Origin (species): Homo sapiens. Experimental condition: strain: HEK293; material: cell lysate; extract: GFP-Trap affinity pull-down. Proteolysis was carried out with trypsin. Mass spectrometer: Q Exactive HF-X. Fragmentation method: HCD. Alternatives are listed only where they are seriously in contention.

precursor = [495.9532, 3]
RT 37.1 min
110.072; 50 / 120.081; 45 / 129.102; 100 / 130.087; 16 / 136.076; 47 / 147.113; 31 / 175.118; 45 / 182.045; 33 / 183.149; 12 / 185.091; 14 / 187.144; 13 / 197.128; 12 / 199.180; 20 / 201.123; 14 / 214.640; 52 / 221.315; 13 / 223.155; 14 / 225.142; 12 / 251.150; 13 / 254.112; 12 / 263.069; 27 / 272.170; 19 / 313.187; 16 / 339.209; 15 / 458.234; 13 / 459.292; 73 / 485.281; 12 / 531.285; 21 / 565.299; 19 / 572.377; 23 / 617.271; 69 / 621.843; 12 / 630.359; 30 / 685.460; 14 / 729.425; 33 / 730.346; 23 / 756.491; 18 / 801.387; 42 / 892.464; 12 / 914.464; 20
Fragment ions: [(129.10, "y1-H2O+"), (130.09, "y1-NH3+"), (147.11, "y1+"), (313.19, "int(PSK)"), (459.29, "y4+"), (572.38, "y5+"), (617.27, "b5+"), (685.46, "y6+"), (730.35, "b6+"), (756.49, "y7+"), (801.39, "b7+"), (914.46, "b8+")]
Peptide call: RVCEEIAIIPSKK
ID confidence: secure
Could also be: nothing close
Formula: C65H116N18O19S | Monoisotopic mass: 1484.8385 Da | Mass error: -0.5 ppm | Cleavages seen: 6 of 12 | Protein match: Small ribosomal subunit protein eS17 (RPS17, P08708) | Organism: Homo sapiens | Neutral mass: 1484.838 Da | Residues the ladder does not order: R1-E5, P10-K12